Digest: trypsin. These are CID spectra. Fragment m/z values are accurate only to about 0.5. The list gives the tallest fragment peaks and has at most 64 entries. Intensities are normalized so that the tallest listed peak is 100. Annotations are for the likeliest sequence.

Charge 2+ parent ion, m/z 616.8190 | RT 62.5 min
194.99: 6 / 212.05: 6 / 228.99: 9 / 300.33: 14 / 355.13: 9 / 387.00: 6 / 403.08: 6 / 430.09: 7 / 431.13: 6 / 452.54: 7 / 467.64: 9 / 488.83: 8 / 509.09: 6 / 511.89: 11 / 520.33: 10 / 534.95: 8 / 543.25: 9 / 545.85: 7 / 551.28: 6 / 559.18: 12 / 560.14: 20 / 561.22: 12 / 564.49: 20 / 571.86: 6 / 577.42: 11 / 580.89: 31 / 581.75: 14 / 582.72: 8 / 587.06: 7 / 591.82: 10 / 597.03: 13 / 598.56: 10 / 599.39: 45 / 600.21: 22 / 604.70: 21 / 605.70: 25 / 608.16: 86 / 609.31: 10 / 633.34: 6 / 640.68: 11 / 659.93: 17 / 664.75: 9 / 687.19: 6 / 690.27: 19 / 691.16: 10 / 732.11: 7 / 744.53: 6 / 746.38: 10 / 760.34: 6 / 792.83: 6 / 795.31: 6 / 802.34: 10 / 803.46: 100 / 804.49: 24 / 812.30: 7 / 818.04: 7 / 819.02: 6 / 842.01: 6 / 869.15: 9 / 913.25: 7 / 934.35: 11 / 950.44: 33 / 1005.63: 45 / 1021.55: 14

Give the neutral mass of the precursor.
With 1.00728 as the proton mass, (m/z − 1.00728) × 2 = 1231.623 Da.

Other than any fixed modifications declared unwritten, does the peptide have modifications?
No, nothing to report.

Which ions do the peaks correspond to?
y4 561.22; y5 +E 690.27; y6 +L 803.46; y7 +F 950.44; y8 +A 1021.55; b2 +NP 212.05; b4 +AF 430.09; b5 +L 543.25; b2-17 194.99; prec-18^2 608.16; y5 isotope 691.16; y6 isotope 804.49

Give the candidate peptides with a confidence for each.
NPAFLEWEVK
Match probability: 99%

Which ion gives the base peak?
m/z 803.46 = y6; the last 6 residues (LEWEVK), charge 1+.